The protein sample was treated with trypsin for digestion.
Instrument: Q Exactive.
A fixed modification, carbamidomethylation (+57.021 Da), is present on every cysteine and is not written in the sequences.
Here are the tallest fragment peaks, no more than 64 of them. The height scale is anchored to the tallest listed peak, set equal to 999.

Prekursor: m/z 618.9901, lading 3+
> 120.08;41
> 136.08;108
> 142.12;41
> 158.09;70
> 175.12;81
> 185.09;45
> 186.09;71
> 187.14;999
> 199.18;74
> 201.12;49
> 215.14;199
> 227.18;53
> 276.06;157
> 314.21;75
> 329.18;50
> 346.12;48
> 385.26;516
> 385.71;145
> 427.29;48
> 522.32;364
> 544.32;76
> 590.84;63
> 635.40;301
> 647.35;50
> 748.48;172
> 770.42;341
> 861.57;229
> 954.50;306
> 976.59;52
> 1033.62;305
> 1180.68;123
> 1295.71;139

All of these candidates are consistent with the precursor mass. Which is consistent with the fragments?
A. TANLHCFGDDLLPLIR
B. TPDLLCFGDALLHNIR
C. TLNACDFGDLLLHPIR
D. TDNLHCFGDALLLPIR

Answer: C
Matches (b and y ions) = 1 for A, 1 for B, 13 for C and 2 for D.

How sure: 99%
Annotated peaks:
187.14,a2
385.26,y3
522.32,y4
1033.62,y9
635.40,y5
861.57,y7
215.14,b2
748.48,y6
276.06,int. CD
1295.71,y11
1180.68,y10
175.12,y1
186.09,int. NA
158.09,y1-NH3
590.84,y10++
976.59,y8
329.18,b3
346.12,int. NAC
120.08,immonium F
Probably co-isolated: IISLLLSYPSPELQAGR, 3+, precursor 619.69. Ions: b2 227.18, b3 314.21, b4 427.29, y5 544.32, y7 770.42, y9 954.50